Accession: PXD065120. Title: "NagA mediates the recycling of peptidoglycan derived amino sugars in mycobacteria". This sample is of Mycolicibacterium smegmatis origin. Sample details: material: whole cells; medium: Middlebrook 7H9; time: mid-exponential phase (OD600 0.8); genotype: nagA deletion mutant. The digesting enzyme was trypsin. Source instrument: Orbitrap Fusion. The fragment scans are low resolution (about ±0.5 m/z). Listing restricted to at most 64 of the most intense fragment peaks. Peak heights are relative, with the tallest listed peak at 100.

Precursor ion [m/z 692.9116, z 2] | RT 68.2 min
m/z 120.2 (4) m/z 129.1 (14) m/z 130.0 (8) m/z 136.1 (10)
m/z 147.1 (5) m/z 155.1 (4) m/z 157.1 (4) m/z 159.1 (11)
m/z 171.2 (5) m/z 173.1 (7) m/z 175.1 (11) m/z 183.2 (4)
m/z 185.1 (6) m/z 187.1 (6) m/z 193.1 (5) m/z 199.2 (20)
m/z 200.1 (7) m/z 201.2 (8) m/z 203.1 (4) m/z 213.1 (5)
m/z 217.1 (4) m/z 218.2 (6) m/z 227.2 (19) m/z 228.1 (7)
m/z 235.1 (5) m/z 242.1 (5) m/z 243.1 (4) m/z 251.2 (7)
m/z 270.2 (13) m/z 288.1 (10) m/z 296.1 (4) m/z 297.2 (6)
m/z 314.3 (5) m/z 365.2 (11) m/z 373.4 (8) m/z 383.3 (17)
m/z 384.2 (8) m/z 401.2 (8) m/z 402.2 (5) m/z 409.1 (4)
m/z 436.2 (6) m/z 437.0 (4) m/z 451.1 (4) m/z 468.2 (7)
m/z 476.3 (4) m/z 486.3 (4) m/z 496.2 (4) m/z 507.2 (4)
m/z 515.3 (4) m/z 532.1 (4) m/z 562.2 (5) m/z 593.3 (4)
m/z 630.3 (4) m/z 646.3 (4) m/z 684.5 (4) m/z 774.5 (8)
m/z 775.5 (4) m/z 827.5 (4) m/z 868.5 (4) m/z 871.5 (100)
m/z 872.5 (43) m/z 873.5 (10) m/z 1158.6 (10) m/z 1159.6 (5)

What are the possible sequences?
VLTSLAEQGLVVR (99%)

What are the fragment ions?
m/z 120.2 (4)[unknown] m/z 129.1 (14)[unknown] m/z 130.0 (8)[unknown] m/z 136.1 (10)[unknown]
m/z 147.1 (5)[unknown] m/z 155.1 (4)[unknown] m/z 157.1 (4)[y1-H2O] m/z 159.1 (11)[unknown]
m/z 171.2 (5)[unknown] m/z 173.1 (7)[unknown] m/z 175.1 (11)[y1] m/z 183.2 (4)[unknown]
m/z 185.1 (6)[a2] m/z 187.1 (6)[unknown] m/z 193.1 (5)[unknown] m/z 199.2 (20)[unknown]
m/z 200.1 (7)[unknown] m/z 201.2 (8)[unknown] m/z 203.1 (4)[unknown] m/z 213.1 (5)[b2]
m/z 217.1 (4)[unknown] m/z 218.2 (6)[unknown] m/z 227.2 (19)[unknown] m/z 228.1 (7)[unknown]
m/z 235.1 (5)[unknown] m/z 242.1 (5)[unknown] m/z 243.1 (4)[unknown] m/z 251.2 (7)[unknown]
m/z 270.2 (13)[unknown] m/z 288.1 (10)[unknown] m/z 296.1 (4)[b3-H2O] m/z 297.2 (6)[unknown]
m/z 314.3 (5)[b3] m/z 365.2 (11)[unknown] m/z 373.4 (8)[unknown] m/z 383.3 (17)[b4-H2O]
m/z 384.2 (8)[unknown] m/z 401.2 (8)[b4] m/z 402.2 (5)[unknown] m/z 409.1 (4)[unknown]
m/z 436.2 (6)[unknown] m/z 437.0 (4)[unknown] m/z 451.1 (4)[unknown] m/z 468.2 (7)[y4-H2O]
m/z 476.3 (4)[unknown] m/z 486.3 (4)[unknown] m/z 496.2 (4)[b5-H2O] m/z 507.2 (4)[unknown]
m/z 515.3 (4)[unknown] m/z 532.1 (4)[unknown] m/z 562.2 (5)[unknown] m/z 593.3 (4)[unknown]
m/z 630.3 (4)[unknown] m/z 646.3 (4)[unknown] m/z 684.5 (4)[unknown] m/z 774.5 (8)[unknown]
m/z 775.5 (4)[unknown] m/z 827.5 (4)[unknown] m/z 868.5 (4)[unknown] m/z 871.5 (100)[y8]
m/z 872.5 (43)[y8 isotope] m/z 873.5 (10)[unknown] m/z 1158.6 (10)[unknown] m/z 1159.6 (5)[unknown]

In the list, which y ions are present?
y1 and y8.

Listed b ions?
b2, b3 and b4.

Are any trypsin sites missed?
Count: 0.